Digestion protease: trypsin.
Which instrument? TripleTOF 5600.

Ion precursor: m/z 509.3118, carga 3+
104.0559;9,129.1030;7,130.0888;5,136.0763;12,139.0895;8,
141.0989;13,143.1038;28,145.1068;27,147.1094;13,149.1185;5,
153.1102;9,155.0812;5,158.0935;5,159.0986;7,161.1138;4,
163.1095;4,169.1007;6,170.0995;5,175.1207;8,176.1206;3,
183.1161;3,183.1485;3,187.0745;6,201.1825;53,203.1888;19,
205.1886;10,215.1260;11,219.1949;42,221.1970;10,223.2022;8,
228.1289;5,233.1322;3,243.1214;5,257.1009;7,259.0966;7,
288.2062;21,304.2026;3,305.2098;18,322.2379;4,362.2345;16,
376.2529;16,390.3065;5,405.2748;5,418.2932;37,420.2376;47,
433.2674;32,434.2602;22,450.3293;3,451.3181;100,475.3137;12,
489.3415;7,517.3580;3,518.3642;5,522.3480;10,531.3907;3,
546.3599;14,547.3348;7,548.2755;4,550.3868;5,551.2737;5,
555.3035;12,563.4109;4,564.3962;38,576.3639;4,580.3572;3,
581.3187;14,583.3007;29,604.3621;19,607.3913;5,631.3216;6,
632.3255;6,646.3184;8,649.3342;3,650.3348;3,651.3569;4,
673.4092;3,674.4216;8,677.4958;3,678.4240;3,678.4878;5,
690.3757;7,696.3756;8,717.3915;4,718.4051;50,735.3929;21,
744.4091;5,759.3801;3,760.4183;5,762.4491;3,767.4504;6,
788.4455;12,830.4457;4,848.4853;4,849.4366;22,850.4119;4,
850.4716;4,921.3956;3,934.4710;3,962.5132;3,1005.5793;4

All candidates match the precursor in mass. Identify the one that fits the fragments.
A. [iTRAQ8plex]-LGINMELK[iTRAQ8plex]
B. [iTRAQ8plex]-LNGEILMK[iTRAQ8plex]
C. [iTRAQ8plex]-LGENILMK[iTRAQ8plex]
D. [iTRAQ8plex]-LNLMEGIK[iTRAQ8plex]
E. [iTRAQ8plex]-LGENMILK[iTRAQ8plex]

Result: E, [iTRAQ8plex]-LGENMILK[iTRAQ8plex]. b and y ions matched: 5 for A, 3 for B, 5 for C, 4 for D and 9 for E.

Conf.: 0.99
Annotated peaks:
| m/z | ion |
|---|---|
| 451.3181 | y(1) |
| 718.4051 | b(4) |
| 564.3962 | y(2) |
| 418.2932 | b(1) |
| 849.4366 | b(5) |
| 604.3621 | b(3) |
| 305.2098 | cleaved tag |
| 475.3137 | b(2) |
| 390.3065 | a(1) |
| 576.3639 | a(3) |
| 677.4958 | y(3) |
| 962.5132 | b(6) |